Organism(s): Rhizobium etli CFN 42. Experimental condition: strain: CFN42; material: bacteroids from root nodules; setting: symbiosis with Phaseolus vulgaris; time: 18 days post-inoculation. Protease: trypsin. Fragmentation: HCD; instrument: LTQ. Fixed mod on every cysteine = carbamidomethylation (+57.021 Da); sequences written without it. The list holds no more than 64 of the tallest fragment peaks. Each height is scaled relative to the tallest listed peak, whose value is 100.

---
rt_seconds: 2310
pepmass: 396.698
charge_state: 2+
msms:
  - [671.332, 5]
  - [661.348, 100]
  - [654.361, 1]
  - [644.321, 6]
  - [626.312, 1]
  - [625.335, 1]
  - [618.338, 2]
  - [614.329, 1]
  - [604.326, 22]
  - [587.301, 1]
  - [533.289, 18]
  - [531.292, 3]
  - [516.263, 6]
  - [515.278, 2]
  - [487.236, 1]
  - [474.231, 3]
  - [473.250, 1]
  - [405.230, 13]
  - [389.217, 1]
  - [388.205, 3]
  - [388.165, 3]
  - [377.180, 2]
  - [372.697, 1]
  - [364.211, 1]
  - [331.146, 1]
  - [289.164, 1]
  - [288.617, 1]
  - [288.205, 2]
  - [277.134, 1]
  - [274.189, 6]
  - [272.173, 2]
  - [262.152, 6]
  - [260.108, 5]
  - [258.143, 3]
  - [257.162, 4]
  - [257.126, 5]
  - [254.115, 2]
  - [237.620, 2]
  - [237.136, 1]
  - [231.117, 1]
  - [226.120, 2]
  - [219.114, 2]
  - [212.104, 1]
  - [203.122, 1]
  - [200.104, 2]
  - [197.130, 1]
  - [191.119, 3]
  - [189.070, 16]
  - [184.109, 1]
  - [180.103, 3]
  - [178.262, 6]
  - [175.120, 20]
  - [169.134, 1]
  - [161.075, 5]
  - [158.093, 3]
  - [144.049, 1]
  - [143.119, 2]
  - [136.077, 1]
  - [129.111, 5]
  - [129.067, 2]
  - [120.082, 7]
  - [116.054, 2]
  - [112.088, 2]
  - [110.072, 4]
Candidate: MGAQMVR (0.99)
Modified residues: none
Intensity explained: 74%
Cleavages seen: 6 of 6
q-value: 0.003
Neutral mass: 791.381 Da
Termini: one end was not made by the enzyme
Order taken from the database: none
Annotated peaks:
* 112.09 = imm. R-NH3
* 129.07 = int GA
* 158.09 = y1-NH3
* 161.08 = a2
* 175.12 = y1
* 189.07 = b2
* 200.10 = int AQ
* 203.12 = int MV-CO
* 231.12 = int MV
* 257.13 = int GAQ
* 257.16 = y2-NH3
* 260.11 = b3
* 274.19 = y2
* 331.15 = int AQM
* 388.17 = b4
* 388.21 = y3-NH3
* 405.23 = y3
* 515.28 = y4-H2O
* 516.26 = y4-NH3
* 533.29 = y4
* 587.30 = y5-NH3
* 604.33 = y5
* 644.32 = y6-NH3
* 661.35 = y6